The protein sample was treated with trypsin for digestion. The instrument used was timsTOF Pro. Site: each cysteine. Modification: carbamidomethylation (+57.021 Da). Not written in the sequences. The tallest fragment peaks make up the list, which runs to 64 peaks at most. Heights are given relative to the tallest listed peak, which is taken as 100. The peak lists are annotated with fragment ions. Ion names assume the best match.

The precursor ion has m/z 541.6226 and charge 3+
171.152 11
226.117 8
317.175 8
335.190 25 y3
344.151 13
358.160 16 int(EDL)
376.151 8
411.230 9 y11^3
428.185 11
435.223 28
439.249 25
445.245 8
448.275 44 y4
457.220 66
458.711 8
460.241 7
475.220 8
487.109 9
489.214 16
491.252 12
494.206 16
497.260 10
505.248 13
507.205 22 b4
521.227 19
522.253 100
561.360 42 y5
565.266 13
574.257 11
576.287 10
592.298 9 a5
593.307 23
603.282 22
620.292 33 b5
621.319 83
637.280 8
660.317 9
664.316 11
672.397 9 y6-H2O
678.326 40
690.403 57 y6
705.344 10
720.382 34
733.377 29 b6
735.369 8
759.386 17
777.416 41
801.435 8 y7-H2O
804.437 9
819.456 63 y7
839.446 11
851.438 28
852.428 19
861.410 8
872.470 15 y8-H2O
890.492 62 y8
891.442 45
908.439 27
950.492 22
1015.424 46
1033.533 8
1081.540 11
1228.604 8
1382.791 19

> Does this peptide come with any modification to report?
No, none.

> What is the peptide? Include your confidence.
1) YVEDLLAEEIITSK, probability 99%